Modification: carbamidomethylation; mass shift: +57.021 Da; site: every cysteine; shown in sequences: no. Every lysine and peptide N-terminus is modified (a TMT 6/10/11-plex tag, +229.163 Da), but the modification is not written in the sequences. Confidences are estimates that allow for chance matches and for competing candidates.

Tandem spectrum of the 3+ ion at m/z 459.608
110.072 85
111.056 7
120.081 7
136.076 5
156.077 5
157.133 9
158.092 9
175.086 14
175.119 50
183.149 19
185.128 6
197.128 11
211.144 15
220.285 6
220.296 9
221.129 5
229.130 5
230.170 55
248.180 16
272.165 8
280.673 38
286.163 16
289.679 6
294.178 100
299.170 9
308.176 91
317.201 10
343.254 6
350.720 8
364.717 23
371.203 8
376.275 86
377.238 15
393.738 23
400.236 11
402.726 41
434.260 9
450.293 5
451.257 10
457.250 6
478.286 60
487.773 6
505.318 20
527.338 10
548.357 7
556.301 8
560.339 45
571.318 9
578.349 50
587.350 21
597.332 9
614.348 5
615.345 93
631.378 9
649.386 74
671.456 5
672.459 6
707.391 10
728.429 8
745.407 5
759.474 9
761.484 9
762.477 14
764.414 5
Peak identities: b3 = 615.345, b3^2 = 308.176, y1 = 376.275, imm(H) = 110.072, y3 = 649.386, b2 = 478.286, cleaved tag = 230.170, y2 = 578.349, y2-18 = 560.339, b4^2 = 364.717, a3 = 587.350, b1 = 377.238, y4 = 762.477, b5^2 = 400.236, y3-18 = 631.378, int(LA-28) = 157.133, b3-18^2 = 299.170, b3-18 = 597.332, b4 = 728.429, imm(F) = 120.081, y2^2 = 289.679, int(LA) = 185.128, a2 = 450.293
Call: FTHLAW[Oxidation]K
Confidence in the match: 90%
Mods: oxidation on W6; Elemental formula: C61[13C]8H103N13[15N]2O14; Calculated monoisotopic mass: 1375.8018 Da; Matched intensity: 58%; Organism: Oceanidesulfovibrio marinus; Order not shown by the fragments: none

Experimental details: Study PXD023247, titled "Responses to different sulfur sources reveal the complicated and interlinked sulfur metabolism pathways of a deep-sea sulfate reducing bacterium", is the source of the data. The sample was sourced from Oceanidesulfovibrio marinus. Proteins were digested with trypsin. Mass spectrometer Q Exactive Plus, fragmentation HCD.